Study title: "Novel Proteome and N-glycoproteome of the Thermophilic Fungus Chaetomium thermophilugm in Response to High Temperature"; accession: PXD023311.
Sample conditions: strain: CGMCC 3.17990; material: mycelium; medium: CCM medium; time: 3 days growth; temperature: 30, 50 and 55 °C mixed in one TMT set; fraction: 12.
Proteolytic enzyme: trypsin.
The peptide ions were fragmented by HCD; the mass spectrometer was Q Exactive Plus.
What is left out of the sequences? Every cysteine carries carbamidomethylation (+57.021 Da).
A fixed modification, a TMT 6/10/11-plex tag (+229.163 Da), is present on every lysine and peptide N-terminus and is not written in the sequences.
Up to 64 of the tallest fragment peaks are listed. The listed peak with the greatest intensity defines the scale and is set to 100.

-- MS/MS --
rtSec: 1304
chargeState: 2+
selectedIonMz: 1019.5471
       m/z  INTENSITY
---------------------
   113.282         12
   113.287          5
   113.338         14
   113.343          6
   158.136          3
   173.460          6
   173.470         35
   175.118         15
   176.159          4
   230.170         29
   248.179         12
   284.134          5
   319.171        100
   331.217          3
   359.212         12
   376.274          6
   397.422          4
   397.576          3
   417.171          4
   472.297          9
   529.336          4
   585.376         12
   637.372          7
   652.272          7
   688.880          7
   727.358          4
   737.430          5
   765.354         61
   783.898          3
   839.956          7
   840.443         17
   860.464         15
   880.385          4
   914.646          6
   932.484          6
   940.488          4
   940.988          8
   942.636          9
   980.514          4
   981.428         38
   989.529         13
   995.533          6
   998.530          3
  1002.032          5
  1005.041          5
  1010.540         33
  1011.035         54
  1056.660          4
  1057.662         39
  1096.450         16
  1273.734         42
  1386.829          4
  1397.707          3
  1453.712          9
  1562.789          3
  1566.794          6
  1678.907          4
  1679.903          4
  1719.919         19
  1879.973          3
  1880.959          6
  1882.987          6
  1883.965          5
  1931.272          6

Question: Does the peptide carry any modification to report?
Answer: No.

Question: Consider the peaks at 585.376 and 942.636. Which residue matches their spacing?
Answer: Observed difference: 357.260. Matching residue: lysine (K) with a TMT 6/10/11-plex tag. Residue mass: 357.258.

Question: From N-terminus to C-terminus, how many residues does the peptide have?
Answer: The peptide is 14 residues long.

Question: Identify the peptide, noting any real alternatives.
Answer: ELLKDTDLSMDGSR
Confidence: 0.99

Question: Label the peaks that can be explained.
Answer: 175.118 is y1+; 230.170 is cleaved tag; 319.171 is y3+; 331.217 is a1+; 359.212 is b1+; 417.171 is y4-NH3+; 472.297 is b2+; 585.376 is b3+; 637.372 is b7++; 652.272 is y6+; 727.358 is y11++; 737.430 is b9++; 765.354 is y7+; 783.898 is y12++; 840.443 is y13++; 860.464 is b11++; 880.385 is y8+; 914.646 is a4+; 932.484 is b13++; 942.636 is b4+; 981.428 is y9+; 1010.540 is prec-H2O++; 1011.035 is prec-NH3++; 1057.662 is b5+; 1096.450 is y10+; 1273.734 is b7+; 1386.829 is b8+; 1453.712 is y11+; 1566.794 is y12+; 1719.919 is b11+

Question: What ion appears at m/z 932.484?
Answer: You are looking at b13++ at m/z 932.484, which corresponds to the first 13 residues (ELLKDTDLSMDGS), charge 2+.

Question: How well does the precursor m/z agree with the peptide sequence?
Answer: The calculated m/z equals 1019.5482; accordingly, the error equals -1.1 ppm.

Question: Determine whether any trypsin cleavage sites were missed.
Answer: Cleavage was missed after K4, for a total of 1.

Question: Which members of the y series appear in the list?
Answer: y1, y3, y6, y7, y8, y9, y10, y11, y12 and y13.